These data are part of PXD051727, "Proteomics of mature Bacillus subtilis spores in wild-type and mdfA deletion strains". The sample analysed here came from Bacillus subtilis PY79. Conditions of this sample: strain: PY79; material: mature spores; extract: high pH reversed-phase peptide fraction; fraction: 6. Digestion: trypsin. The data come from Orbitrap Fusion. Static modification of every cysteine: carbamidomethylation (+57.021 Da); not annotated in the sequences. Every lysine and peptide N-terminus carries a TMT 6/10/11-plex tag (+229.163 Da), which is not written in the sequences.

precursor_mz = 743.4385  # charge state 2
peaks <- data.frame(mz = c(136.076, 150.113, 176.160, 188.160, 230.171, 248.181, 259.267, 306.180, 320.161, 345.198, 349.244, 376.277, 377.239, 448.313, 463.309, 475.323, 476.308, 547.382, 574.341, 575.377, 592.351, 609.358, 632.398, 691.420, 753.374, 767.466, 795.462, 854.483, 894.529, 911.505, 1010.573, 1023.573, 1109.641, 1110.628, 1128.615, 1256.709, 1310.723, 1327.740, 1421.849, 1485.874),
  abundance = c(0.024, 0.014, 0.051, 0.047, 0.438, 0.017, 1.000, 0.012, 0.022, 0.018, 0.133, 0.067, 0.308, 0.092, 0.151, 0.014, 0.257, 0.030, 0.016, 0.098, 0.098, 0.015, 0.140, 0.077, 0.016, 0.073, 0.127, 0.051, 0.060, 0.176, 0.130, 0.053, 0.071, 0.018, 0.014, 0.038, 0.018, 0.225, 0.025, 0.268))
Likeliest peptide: FVVGYVESK (confidence 99%)
Mods: only the fixed ones | Elemental formula: C65[13C]8H114N12[15N]2O18 | Monoisotopic mass: 1484.8645 Da | Error: -1.4 ppm | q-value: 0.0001 | Protein match: Putative tRNA-binding protein YtpR (ytpR, O34943) | Taxon: Bacillus subtilis
Peaks accounted for:
230.171,tag ion
377.239,b1
1485.874,precursor
476.308,b2
911.505,y6
463.309,y2
632.398,b4
349.244,a1
1010.573,y7
795.462,b5
575.377,b3
592.351,y3
448.313,a2
691.420,y4
767.466,a5
1109.641,y8
376.277,y1
894.529,b6
1023.573,b7
854.483,y5
547.382,a3
136.076,Y immonium
320.161,internal VGY
574.341,y3-H2O